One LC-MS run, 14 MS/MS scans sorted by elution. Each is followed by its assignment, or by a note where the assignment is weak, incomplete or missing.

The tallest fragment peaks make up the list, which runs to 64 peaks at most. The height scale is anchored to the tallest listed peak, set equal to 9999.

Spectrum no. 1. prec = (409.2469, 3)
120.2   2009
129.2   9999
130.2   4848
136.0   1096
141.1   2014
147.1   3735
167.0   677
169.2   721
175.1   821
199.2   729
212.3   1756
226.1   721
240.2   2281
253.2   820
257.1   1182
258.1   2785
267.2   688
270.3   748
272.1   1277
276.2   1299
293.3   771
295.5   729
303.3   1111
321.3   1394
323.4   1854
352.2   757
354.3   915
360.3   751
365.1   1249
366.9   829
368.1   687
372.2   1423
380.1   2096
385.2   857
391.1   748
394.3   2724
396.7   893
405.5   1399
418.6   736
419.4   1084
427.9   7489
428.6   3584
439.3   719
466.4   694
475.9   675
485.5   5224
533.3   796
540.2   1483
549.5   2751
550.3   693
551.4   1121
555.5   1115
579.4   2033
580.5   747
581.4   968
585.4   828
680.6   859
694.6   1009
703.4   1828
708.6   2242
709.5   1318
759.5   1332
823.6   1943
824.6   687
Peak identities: y1 +K 147.1 | y2 +E 276.2 | y5 +PVI 585.4 | y5 2+ 293.3 | y7 2+ +LR 427.9 | y9 2+ +KD 549.5 | y9 3+ 366.9 | b2 +(cam)-AK 257.1 | b3 +D 372.2 | b5 2+ +LR 321.3 | b8 2+ +PVI 475.9 | y2-H2O 258.1 | b2-NH3 240.2 | b3-H2O 354.3 | y8 2+ or b4 485.5
Sequence: (cam)-AKDLRPVIEK
Certainty: 0.90
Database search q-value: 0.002; From protein: Large ribosomal subunit protein bL17 (rplQ, A9W4R4); Taxon: Methylorubrum extorquens

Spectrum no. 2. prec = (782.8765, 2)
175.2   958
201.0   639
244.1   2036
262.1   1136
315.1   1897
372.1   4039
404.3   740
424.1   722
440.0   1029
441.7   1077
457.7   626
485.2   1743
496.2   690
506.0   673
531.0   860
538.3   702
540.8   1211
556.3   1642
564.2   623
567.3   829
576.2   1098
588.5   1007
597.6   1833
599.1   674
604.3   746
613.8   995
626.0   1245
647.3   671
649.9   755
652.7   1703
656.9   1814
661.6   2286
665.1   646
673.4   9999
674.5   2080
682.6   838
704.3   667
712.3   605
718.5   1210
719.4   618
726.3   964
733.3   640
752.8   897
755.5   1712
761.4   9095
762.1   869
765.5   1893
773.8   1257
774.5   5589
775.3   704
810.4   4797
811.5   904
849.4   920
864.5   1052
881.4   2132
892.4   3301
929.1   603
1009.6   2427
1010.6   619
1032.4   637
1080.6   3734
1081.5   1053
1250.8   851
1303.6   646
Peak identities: y1 +R 175.2 | y2 +S 262.1 | y5 +GQE 576.2 | y6 +P 673.4 | y7 +H 810.4 | y8 +A 881.4 | y9 +Q 1009.6 | y10 +A 1080.6 | y10 2+ 540.8 | y11 2+ +L 597.6 | y12 +G 1250.8 | y12 2+ 626.0 | y13 2+ +A 661.6 | y14 2+ +E 726.3 | b2 +(carb)-AE 244.1 | b3 +A 315.1 | b4 +G 372.1 | b5 +L 485.2 | b6 +A 556.3 | b8 +QA 755.5 | b9 +H 892.4 | b6-H2O 538.3 | y8-NH3 or a9 864.5 | prec-H2O 2+ 773.8 | y6 iso1 674.5 | y7 iso1 811.5 | y9 iso1 1010.6 | y10 iso1 1081.5
Sequence: (carb)-AEAGLAQAHPGQESR
Certainty: 0.85
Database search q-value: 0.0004; From protein: Glucose-6-phosphate 1-dehydrogenase (zwf, A0AAX3WJQ7); Taxon: Methylorubrum extorquens

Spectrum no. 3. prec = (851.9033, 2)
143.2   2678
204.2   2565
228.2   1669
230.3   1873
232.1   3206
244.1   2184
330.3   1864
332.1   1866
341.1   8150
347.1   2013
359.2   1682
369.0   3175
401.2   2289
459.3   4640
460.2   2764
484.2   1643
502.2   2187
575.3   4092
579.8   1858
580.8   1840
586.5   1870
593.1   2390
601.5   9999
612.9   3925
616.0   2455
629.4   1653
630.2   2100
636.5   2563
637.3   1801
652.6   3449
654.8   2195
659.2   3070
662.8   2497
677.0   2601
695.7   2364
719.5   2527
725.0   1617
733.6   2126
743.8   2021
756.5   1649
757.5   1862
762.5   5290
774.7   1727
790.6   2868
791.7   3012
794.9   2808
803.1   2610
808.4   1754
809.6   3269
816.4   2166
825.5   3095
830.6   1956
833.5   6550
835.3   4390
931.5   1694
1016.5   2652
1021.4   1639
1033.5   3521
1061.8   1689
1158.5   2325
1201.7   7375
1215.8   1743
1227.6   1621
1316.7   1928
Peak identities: y2 +GR 232.1 | y3 +D 347.1 | y5 +GK(carb) 575.3 | y7 +GS 719.5 | y8 +N 833.5 | y10 +SL 1033.5 | y12 +PA 1201.7 | y12 2+ 601.5 | y13 +D 1316.7 | y13 2+ 659.2 | y15 2+ +GI 743.8 | b5 502.2 | b8 +PAS 757.5 | y8-NH3 816.4 | y10-NH3 1016.5 | b4-H2O 369.0 | b5-H2O 484.2 | a4 359.2
Sequence: ESGIDPASLNGSGK(carb)DGR
Certainty: 0.85
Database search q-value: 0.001

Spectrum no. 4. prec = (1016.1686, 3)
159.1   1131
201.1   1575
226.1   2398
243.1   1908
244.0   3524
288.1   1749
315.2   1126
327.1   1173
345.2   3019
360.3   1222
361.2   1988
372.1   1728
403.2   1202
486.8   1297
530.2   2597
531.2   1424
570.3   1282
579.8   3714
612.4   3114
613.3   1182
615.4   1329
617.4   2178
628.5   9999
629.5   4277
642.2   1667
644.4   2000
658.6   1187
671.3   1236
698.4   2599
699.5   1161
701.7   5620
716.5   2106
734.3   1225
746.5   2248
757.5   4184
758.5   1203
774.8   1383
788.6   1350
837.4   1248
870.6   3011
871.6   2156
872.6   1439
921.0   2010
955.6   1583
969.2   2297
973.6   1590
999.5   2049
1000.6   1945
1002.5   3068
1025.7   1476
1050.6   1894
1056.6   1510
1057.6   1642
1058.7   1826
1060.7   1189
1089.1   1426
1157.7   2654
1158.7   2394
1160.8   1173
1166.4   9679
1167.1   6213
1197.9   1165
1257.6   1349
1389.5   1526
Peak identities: y3 +APK 315.2 | y6 +AEW 701.7 | y11 1197.9 | y21 2+ 1089.1 | y23 2+ +PG 1166.4 | b6 716.5 | b8 +PG 870.6 | b14 2+ 734.3 | b20 2+ 1002.5 | b6-H2O 698.4 | y2 or b4 2+ 244.0 | y18 3+ or y5-H2O 612.4 | imm(W) 159.1 | b8 iso1 871.6
Sequence: K(carb)VTDTQPGQLTGPTNGPNGPRADAEWAPK
Certainty: 0.20
Other candidates: (carb)-KVTDTQPGQLTGPTNGPNGPRADAEWAPK, 0.15
These differ only in where the modification sits.

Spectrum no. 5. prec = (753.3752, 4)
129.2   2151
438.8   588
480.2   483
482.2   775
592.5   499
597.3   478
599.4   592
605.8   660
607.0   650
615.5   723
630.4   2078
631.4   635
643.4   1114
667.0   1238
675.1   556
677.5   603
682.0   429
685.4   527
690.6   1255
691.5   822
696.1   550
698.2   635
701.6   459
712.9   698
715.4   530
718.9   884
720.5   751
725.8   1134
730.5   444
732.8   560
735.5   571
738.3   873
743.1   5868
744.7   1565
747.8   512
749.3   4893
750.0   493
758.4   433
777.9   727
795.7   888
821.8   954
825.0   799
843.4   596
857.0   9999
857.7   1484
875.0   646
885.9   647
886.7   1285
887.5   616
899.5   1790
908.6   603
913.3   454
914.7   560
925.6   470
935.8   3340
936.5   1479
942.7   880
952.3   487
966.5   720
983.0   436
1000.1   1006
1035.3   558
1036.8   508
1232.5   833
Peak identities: none
Sequence: unidentified

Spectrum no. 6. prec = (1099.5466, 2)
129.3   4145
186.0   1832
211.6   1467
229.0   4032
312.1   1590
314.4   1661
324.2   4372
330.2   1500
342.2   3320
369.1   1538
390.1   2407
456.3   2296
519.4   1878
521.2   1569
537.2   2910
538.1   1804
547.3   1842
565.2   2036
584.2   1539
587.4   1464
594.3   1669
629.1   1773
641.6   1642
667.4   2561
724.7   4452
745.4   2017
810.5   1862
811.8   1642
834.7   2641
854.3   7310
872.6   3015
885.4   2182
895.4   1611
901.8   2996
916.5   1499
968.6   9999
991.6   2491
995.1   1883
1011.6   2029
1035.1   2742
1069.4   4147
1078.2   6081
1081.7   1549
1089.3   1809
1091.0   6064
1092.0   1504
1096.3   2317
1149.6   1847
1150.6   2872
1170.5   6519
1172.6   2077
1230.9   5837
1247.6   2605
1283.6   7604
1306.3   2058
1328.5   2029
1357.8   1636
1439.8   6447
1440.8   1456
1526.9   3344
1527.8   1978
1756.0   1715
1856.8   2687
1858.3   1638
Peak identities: y3 +NTR 390.1 | y4 +F 537.2 | y5 +G 594.3 | y7 +PY 854.3 | y8 +N 968.6 | y10 +SD 1170.5 | y11 +L 1283.6 | y13 +GV 1439.8 | y14 +S 1526.9 | y16 +TQ 1756.0 | y17 +T 1856.8 | b2 +(carb)-GK 229.0 | b3 +I 342.2 | b12 1230.9 | y4-H2O 519.4 | b3-H2O 324.2 | b10-NH3 1011.6 | a3 314.4 | y13 iso1 1440.8 | y14 iso1 1527.8
Sequence: (carb)-GKITTQSGVLSDNPYGFNTR
Certainty: 0.60
Other candidates: GK(carb)ITTQSGVLSDNPYGFNTR, 0.10
These differ only in where the modification sits.

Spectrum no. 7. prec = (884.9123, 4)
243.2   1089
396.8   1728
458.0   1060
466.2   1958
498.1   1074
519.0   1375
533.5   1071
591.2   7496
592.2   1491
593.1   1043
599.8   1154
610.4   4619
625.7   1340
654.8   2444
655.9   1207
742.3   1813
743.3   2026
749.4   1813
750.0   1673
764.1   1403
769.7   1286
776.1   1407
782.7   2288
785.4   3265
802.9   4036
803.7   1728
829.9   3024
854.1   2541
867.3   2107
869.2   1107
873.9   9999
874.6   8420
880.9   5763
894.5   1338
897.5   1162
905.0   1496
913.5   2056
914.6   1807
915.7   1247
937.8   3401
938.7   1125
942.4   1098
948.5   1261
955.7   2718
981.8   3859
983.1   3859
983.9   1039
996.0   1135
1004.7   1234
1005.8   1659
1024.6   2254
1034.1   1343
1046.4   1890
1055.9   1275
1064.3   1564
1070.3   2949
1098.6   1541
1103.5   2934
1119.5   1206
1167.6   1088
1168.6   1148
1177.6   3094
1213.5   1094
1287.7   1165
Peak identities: y5 591.2 | y12 1287.7 | y15 2+ +SKR 829.9 | y16 2+ +E 894.5 | y17 2+ +S 937.8 | y18 2+ +S 981.8 | y18 3+ 654.8 | y19 2+ +E 1046.4 | y20 2+ +D 1103.5 | y21 3+ +F 785.4 | y28 3+ 1005.8 | y29 3+ +G 1024.6 | y30 3+ +H 1070.3 | b4 466.2 | b9 897.5 | b28 3+ or b19 2+ 983.1 | y5 iso1 592.2
Sequence: (carb)-DGIHGATMASAEFDESSESKRPTVQVGDPFAEK
Certainty: 0.75

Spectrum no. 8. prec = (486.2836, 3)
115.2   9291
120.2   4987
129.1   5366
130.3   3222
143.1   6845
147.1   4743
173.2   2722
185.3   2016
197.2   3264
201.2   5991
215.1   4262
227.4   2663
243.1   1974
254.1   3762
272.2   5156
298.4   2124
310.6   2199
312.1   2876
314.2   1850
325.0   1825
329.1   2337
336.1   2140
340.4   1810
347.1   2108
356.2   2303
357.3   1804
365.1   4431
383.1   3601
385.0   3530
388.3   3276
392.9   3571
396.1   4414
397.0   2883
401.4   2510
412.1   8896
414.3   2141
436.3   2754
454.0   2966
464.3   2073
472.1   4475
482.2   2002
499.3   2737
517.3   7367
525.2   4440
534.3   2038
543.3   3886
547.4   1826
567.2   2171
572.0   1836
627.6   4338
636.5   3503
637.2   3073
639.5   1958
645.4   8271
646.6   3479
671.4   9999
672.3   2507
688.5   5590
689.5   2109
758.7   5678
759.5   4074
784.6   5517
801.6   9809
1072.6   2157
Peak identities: y1 +K 147.1 | y3 +QI 388.3 | y4 +E 517.3 | y5 +K(carb) 688.5 | y6 +L 801.6 | y6 2+ 401.4 | y9 +SAI 1072.6 | y10 3+ +I 396.1 | b2 +AA 143.1 | b6 543.3 | y1-H2O 129.1 | y2-NH3 243.1 | y4-H2O 499.3 | b3-H2O 254.1 | a2 115.2 | b3 or b6 2+ 272.2 | b7 2+ or y8 3+ 329.1 | y5 iso1 689.5
Sequence: AAEISAILK(carb)EQIK
Certainty: 0.90
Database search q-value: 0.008; From protein: ATP synthase subunit alpha (atpA, A9W2R3); Taxon: Methylorubrum extorquens

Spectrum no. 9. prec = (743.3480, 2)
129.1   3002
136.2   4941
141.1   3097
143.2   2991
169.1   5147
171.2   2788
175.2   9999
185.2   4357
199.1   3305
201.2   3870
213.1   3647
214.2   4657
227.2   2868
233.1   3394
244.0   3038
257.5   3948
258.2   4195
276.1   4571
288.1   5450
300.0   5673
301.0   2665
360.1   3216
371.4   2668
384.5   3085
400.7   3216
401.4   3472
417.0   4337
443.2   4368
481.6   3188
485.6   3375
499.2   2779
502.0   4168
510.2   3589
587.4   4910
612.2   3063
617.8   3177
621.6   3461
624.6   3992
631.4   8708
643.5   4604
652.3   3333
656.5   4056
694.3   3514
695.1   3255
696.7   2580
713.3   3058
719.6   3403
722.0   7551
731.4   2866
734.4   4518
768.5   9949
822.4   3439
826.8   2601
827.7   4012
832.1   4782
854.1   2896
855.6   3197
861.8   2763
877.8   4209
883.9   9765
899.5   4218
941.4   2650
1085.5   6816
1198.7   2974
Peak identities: y1 +R 175.2 | y2 +T 276.1 | y5 +PEE 631.4 | y6 +H 768.5 | y7 +M 899.5 | y9 +DA 1085.5 | y10 +I 1198.7 | b2 +(carb)-ML 288.1 | b5 +IDA 587.4 | y11 2+ or b11 2+ 656.5 | prec-H2O 2+ 734.4
Sequence: (carb)-MLIDAMHPEETR
Certainty: 0.80

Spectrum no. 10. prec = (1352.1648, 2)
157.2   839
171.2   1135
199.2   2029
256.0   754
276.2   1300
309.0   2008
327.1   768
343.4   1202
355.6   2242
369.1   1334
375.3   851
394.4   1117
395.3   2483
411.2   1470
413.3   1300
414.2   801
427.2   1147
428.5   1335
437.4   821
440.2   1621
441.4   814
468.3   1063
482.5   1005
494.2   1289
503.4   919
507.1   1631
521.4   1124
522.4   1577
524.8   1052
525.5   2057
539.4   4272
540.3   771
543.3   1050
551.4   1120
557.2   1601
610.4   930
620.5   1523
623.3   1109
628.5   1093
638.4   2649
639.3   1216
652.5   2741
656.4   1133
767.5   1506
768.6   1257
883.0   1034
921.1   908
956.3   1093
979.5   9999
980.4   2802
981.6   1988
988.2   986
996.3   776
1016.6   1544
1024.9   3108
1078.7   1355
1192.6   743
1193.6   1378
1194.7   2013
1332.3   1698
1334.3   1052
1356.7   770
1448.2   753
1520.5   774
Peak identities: y2 +TR 276.2 | y3 +V 375.3 | y5 +YN 652.5 | y6 +D 767.5 | y8 +PN(deam) 979.5 | y9 +V 1078.7 | y10 +D 1193.6 | y11 +Y 1356.7 | y18 2+ 1024.9 | b2 +VV 199.2 | b4 +VG 355.6 | b6 +ST 543.3 | b7 +L 656.4 | y1-H2O 157.2 | b6-H2O 525.5 | b7-H2O 638.4 | a2 171.2 | a7 628.5 | b7-H2O iso1 639.3 | y8 iso1 980.4
Sequence: VVVGSTLPSSGVTYYDVPN(deam)DYNVTR
Certainty: 0.95
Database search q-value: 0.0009; From protein: DUF1236 domain-containing protein (BK022_06895, A0A1S1P7H2); Taxon: Methylorubrum extorquens

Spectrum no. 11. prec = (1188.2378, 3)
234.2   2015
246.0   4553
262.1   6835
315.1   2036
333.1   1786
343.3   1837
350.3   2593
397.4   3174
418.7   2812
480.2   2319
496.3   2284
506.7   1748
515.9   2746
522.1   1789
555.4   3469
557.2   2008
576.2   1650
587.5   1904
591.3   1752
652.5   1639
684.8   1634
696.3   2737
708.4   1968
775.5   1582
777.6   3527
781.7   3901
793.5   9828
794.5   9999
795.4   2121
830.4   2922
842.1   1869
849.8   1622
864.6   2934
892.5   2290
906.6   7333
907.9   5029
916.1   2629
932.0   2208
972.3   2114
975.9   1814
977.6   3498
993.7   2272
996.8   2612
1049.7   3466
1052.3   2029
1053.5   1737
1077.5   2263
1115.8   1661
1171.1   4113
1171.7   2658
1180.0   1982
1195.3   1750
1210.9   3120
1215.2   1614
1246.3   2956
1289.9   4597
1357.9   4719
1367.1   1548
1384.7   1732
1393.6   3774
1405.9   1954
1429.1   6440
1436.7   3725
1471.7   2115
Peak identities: y2 +AR 246.0 | y3 +S 333.1 | y4 +F 480.2 | y6 +TD 696.3 | y7 +P 793.5 | y7 2+ 397.4 | y8 +L 906.6 | y9 +A 977.6 | y13 1405.9 | y26 2+ 1357.9 | y27 2+ +A 1393.6 | y28 2+ +A 1429.1 | y29 3+ +M 996.8 | b2 +TC(cam) 262.1 | b7 777.6 | b10 +ATQ 1077.5 | y7-H2O 775.5 | b8-H2O 830.4 | a2 234.2
Sequence: TC(cam)IEAMAATQGGTQSLHTNALDEALALPTDFSAR selected as M+1
Certainty: 0.45
Other candidates: TC(cam)IEAMAATQGGTQSLHTN(deam)ALDEALALPTDFSAR, 0.40
A deamidated peptide is hard to tell from a heavier isotope of the unmodified one.

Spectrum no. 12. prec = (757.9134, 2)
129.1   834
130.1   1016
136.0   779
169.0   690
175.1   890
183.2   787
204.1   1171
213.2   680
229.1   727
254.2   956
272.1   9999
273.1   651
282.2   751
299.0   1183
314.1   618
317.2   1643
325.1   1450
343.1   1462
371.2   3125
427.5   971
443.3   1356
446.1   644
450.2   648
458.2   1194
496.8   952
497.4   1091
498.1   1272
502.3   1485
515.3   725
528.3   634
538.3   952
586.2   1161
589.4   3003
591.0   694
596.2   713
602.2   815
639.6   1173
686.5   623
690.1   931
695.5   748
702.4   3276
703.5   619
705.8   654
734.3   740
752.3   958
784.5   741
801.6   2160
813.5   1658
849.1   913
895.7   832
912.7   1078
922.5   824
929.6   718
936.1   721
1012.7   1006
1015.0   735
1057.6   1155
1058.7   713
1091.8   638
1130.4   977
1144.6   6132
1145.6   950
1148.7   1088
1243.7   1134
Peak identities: y2 +GK 204.1 | y3 +L 317.2 | y5 +GQ 502.3 | y6 +S 589.4 | y7 +L 702.4 | y9 +QV 929.6 | y11 +GA 1057.6 | y12 +S 1144.6 | y13 +V 1243.7 | b2 +(carb)-DL 272.1 | b3 +V 371.2 | b4 +S 458.2 | b5 +G 515.3 | b6 +A 586.2 | b8 +QV 813.5 | y1-H2O 129.1 | y1-NH3 130.1 | y8-NH3 784.5 | b2-H2O 254.2 | a3 343.1 | y7 iso1 703.5 | y11 iso1 1058.7 | y12 iso1 1145.6
Sequence: (carb)-DLVSGAQVLSGQLGK
Certainty: 0.85
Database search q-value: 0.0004; From protein: Helix-turn-helix transcriptional regulator (BK022_13645, A0A1S1P4R0); Taxon: Methylorubrum extorquens

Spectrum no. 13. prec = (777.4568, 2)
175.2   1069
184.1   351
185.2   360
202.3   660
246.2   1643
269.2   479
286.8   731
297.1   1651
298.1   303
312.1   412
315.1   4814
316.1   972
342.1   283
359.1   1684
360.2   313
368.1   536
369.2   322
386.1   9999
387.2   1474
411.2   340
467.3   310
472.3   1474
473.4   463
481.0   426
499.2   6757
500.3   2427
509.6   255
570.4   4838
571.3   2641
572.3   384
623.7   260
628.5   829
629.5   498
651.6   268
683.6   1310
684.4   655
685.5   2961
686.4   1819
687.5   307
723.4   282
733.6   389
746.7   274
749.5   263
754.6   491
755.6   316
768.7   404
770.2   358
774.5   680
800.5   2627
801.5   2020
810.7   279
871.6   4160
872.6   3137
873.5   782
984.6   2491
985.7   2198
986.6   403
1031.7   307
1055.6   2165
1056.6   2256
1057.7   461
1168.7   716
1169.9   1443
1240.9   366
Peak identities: y1 +R 175.2 | y2 +A 246.2 | y3 +L 359.1 | y4 +L 472.3 | y6 +GV 628.5 | y7 +G 685.5 | y8 +D 800.5 | y9 +A 871.6 | y10 +L 984.6 | y11 +A 1055.6 | y12 +L 1168.7 | b2 +(carb)-GT 202.3 | b3 +L 315.1 | b4 +A 386.1 | b5 +L 499.2 | b6 +A 570.4 | b7 +L 683.6 | b8 +A 754.6 | b2-H2O 184.1 | b3-H2O 297.1 | prec-H2O 2+ 768.7 | y3 iso1 360.2 | b4 iso1 387.2 | y4 iso1 473.4 | b5 iso1 500.3 | b7 iso1 684.4
Sequence: (carb)-GTLALALADGGVLLAR
Certainty: 0.90
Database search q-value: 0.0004

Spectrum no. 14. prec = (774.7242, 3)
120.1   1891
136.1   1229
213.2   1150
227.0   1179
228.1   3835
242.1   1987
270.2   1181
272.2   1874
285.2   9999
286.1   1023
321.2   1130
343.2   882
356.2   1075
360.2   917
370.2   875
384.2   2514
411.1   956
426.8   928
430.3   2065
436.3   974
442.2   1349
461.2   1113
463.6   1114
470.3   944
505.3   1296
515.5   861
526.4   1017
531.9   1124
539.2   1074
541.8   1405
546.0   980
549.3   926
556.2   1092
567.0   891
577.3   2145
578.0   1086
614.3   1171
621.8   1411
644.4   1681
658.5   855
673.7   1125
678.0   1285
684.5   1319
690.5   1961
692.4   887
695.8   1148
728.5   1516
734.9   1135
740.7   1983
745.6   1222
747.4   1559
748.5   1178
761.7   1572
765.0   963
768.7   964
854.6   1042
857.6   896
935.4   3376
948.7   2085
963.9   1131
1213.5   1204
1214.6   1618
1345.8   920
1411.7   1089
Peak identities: y2 +PR 272.2 | y3 +A 343.2 | y4 +S 430.3 | y5 +F 577.3 | y6 +L 690.5 | y7 +G 747.4 | y9 +GM 935.4 | y11 +YD 1213.5 | y13 +VV 1411.7 | b2 +(carb)-AL 228.1 | b3 +G 285.2 | b4 +V 384.2 | b6 +GD 556.2 | b8 +GA 684.5 | prec-H2O 3+ 768.7 | imm(F) 120.1 | imm(Y) 136.1
Sequence: (carb)-ALGVGDGAQVVVYDGMGLFSAPR
Certainty: 0.90
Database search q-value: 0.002; From protein: 3-mercaptopyruvate sulfurtransferase (sseA, A0A2N9ARF7); Taxon: Methylorubrum extorquens

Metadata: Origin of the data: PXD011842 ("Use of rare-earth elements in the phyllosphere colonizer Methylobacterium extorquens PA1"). The sample was sourced from Methylorubrum extorquens PA1. Sample conditions: strain: PA1; material: bacterial cells. Cleavage enzyme: trypsin. Fragment spectra were generated by HCD and measured on Orbitrap Fusion. Expect fragment mass errors of up to 0.5 m/z.